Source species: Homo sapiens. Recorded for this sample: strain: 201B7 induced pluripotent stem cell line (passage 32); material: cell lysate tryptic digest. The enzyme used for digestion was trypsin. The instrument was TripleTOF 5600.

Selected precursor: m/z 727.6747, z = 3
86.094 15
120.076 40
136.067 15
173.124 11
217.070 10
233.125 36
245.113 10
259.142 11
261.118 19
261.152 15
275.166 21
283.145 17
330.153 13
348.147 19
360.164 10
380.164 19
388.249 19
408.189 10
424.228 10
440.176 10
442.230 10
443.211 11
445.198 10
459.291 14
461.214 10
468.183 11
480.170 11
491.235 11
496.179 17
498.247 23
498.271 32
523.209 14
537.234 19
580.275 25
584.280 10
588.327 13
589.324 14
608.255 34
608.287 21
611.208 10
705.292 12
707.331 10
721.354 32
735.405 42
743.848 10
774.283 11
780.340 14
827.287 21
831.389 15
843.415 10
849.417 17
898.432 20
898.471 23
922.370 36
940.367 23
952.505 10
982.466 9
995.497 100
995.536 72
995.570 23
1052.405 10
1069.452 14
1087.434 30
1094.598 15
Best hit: MSNYDTDLFVPYFEAIQK [0.99]
Modified residues: none; Calculated mass: 2180.0136 Da; Precursor error: -5.2 ppm; Explained intensity: 41%; Bonds covered: 12 of 17; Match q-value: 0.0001; Source protein: Alanine--tRNA ligase, cytoplasmic (AARS1, P49588); Organism: Homo sapiens; Order not shown by the fragments: M1-Y4, T6-D7, Q17-K18
Peaks accounted for:
86.094 15 imm. L/I
120.076 40 none
136.067 15 none
173.124 11 none
217.070 10 none
233.125 36 none
245.113 10 none
259.142 11 none
261.118 19 none
261.152 15 none
275.166 21 y2
283.145 17 none
330.153 13 none
348.147 19 none
360.164 10 none
380.164 19 none
388.249 19 y3
408.189 10 PYF internal
424.228 10 none
440.176 10 YFE internal
442.230 10 EAIQ internal
443.211 11 none
445.198 10 none
459.291 14 y4
461.214 10 none
468.183 11 none
480.170 11 SNYD internal
491.235 11 none
496.179 17 b4
498.247 23 none
498.271 32 y8²⁺
523.209 14 none
537.234 19 PYFE internal
580.275 25 none
584.280 10 none
588.327 13 y5
589.324 14 none
608.255 34 none
608.287 21 none
611.208 10 b5
705.292 12 none
707.331 10 none
721.354 32 PYFEAI internal
735.405 42 y6
743.848 10 none
774.283 11 none
780.340 14 none
827.287 21 b7
831.389 15 none
843.415 10 y14²⁺
849.417 17 none
898.432 20 none
898.471 23 y7
922.370 36 b8-H2O
940.367 23 b8
952.505 10 none
982.466 9 none
995.497 100 none
995.536 72 y8
995.570 23 none
1052.405 10 none
1069.452 14 none
1087.434 30 b9
1094.598 15 y9